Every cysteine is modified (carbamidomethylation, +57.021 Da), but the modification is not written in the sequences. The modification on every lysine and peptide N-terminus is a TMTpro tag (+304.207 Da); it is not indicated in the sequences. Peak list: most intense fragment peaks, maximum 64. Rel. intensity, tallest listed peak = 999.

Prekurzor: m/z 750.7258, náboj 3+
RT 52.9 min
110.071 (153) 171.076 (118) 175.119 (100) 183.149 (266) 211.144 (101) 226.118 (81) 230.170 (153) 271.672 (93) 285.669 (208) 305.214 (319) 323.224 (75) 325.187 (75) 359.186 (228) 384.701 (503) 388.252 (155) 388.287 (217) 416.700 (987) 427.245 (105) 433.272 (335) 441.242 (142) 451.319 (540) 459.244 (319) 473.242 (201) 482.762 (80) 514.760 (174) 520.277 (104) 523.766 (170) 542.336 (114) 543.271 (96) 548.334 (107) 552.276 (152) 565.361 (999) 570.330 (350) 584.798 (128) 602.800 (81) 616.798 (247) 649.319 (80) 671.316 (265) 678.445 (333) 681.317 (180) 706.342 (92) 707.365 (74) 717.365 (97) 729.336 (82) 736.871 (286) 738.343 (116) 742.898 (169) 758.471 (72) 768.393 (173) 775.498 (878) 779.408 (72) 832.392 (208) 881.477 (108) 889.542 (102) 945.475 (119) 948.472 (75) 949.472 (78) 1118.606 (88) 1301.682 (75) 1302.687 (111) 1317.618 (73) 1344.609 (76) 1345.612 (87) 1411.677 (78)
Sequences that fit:
- QHM(+15.99)DITGEENPLNK: 0.99
PTMs: oxidation on M3
Formula: C83[13C]14H158N22[15N]4O32S
Mass error: -2.3 ppm
Matched intensity: 69%
Bond coverage: 13 of 13
Taxon: Homo sapiens
Residues the ladder does not order: none
Peak assignments:
m/z 451.319: y1
m/z 565.361: y2
m/z 678.445: y3
m/z 775.498: y4
m/z 388.252: y4 2+
m/z 889.542: y5
m/z 433.272: b1
m/z 570.330: b2
m/z 285.669: b2 2+
m/z 717.365: b3
m/z 359.186: b3 2+
m/z 832.392: b4
m/z 416.700: b4 2+
m/z 945.475: b5
m/z 473.242: b5 2+
m/z 523.766: b6 2+
m/z 552.276: b7 2+
m/z 616.798: b8 2+
m/z 681.317: b9 2+
m/z 738.343: b10 2+
m/z 548.334: y2-NH3
m/z 758.471: y4-NH3
m/z 768.393: b4-CH4SO
m/z 881.477: b5-CH4SO
m/z 514.760: b6-H2O 2+
m/z 543.271: b7-H2O 2+
m/z 1344.609: b9-NH3
m/z 1411.677: b10-CH4SO
m/z 729.336: b10-H2O 2+
m/z 542.336: a2
m/z 183.149: internal PL-CO
m/z 211.144: internal PL
m/z 325.187: internal NPL
m/z 110.071: H immonium
m/z 305.214: cleaved tag
m/z 1345.612: b9-NH3 isotope

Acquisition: Source organism: Homo sapiens. The enzyme used for digestion was trypsin. Instrument: Orbitrap Exploris 480; fragmentation: HCD.